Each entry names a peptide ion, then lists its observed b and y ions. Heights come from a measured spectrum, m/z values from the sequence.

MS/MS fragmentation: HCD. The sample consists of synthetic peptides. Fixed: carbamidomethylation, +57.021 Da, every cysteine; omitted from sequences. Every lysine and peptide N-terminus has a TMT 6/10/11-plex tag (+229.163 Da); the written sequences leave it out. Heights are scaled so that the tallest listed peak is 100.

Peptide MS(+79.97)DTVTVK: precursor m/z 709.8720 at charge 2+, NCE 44
361.211 43 b1
376.276 100 y1
475.344 34 y2
576.392 41 y3
643.236 3 b3
675.460 12 y4
776.508 13 y5

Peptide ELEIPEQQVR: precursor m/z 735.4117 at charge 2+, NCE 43
175.119 38 y1
274.187 7 y2
359.213 53 b1
402.246 5 y3
472.297 27 b2
530.305 22 y4
601.339 100 b3
659.347 2 y5
714.424 39 b4
756.400 23 y6
811.476 2 b5
869.484 14 y7
940.519 6 b6
998.527 4 y8
1068.578 2 b7
1111.611 7 y9

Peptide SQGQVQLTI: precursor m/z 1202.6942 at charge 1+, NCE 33
317.202 15 b1
445.261 24 b2
474.292 3 y4
502.282 14 b3
630.341 92 b4
701.419 27 y6
729.409 67 b5
857.468 100 b6
970.552 48 b7
1071.600 26 b8

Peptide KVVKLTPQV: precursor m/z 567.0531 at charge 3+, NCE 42
118.086 11 y1
246.145 25 y2
294.218 45 b1^2
343.198 91 y3
343.752 38 b2^2
393.286 33 b3^2
444.245 11 y4
571.915 100 b4^2
587.428 45 b1
628.457 64 b5^2
678.981 51 b6^2
686.497 16 b2
785.565 15 b3
791.537 4 b8^2
914.587 4 y6
1112.724 2 y8

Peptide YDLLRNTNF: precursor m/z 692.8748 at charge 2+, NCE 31
445.768 20 b5^2
508.260 100 b2
610.335 40 b8^2
621.345 40 b3
734.429 40 b4
877.489 80 y7
992.516 20 y8

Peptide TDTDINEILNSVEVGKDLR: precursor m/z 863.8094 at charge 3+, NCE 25
288.203 50 y2
964.554 17 y15^2
1072.592 33 y17^2
1151.613 100 b17^2

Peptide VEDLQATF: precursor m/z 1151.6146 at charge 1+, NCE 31
329.239 17 b1
458.281 15 b2
573.308 100 b3
686.392 38 b4
814.451 74 b5
885.488 40 b6
986.536 19 b7

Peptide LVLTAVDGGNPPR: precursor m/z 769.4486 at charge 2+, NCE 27
175.119 2 y1
343.254 43 b1
369.224 19 y3
442.323 41 b2
540.289 2 y5
555.407 27 b3
597.310 100 y6
656.454 15 b4
712.337 10 y7
727.492 9 b5
811.406 10 y8
826.560 9 b6
882.443 14 y9
941.587 56 b7
983.490 20 y10
1096.575 22 y11
1169.673 15 b10
1195.643 19 y12

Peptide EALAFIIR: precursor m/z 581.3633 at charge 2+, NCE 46
175.119 64 y1
288.203 7 y2
359.213 28 b1
401.287 4 y3
402.261 8 y7^2
430.250 37 b2
543.334 58 b3
548.355 5 y4
614.371 100 b4
619.393 6 y5
732.477 4 y6
761.440 35 b5
803.514 13 y7
874.524 3 b6

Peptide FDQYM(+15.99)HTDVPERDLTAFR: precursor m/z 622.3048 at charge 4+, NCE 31
175.119 16 y1
393.224 2 y3
439.746 11 y7^2
492.266 34 b2
494.272 7 y4
519.599 23 y13^3
534.245 7 b6^2
552.793 18 y9^2
568.611 7 y14^3
584.768 9 b7^2
602.328 100 y10^2
607.356 16 y5
620.324 43 b3
627.288 2 b13^3
642.282 14 b8^2
659.841 36 y11^2
665.651 5 y16^3
691.816 5 b9^2
710.365 80 y12^2
778.894 61 y13^2
783.387 39 b4
852.412 9 y14^2
930.423 18 b5

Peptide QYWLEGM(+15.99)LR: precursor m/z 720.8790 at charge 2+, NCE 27
175.119 50 y1
358.229 100 b1
492.260 75 y4
521.292 50 b2
707.371 50 b3
820.456 25 b4
949.498 75 b5
1083.529 25 y8